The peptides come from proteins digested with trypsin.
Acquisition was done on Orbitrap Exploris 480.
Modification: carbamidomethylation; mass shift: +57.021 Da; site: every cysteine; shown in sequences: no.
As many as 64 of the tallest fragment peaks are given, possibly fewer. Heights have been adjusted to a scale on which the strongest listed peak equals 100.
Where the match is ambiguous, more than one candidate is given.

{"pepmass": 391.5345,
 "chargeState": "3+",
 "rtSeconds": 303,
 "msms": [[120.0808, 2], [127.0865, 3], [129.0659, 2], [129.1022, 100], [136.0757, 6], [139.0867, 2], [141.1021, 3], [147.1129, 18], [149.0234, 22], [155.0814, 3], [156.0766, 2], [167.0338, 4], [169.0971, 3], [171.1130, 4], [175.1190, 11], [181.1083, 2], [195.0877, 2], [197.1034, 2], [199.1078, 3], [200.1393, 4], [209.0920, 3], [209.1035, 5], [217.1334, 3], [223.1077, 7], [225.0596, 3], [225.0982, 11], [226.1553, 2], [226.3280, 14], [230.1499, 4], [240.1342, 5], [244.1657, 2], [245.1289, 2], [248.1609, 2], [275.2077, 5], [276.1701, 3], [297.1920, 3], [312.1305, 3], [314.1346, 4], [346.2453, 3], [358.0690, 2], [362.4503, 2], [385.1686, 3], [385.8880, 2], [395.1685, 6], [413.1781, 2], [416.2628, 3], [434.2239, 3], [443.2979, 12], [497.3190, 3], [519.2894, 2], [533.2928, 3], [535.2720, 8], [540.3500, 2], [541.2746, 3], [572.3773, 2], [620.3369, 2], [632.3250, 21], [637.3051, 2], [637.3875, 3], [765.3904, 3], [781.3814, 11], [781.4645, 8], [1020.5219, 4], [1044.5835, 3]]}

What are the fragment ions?
147.1129: y1, 248.1609: y2, 434.2239: y4, 535.2720: y5, 632.3250: y6, 225.0982: b2, 312.1305: b3, 413.1781: b4, 541.2746: b5, 129.1022: y1-H2O, 230.1499: y2-H2O, 209.1035: y4-NH3 2+, 395.1685: b4-H2O, 197.1034: a2, 314.1346: internal PTD, 385.1686: internal PTDA

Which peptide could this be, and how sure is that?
{"HSSTKPTDATK": 0.99}

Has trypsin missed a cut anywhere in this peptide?
None.

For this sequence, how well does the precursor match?
The theoretical value, m/z 391.5350, yields a relative error of -1.4 ppm.

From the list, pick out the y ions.
y1, y2, y4, y5 and y6.

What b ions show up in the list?
b2, b3, b4 and b5.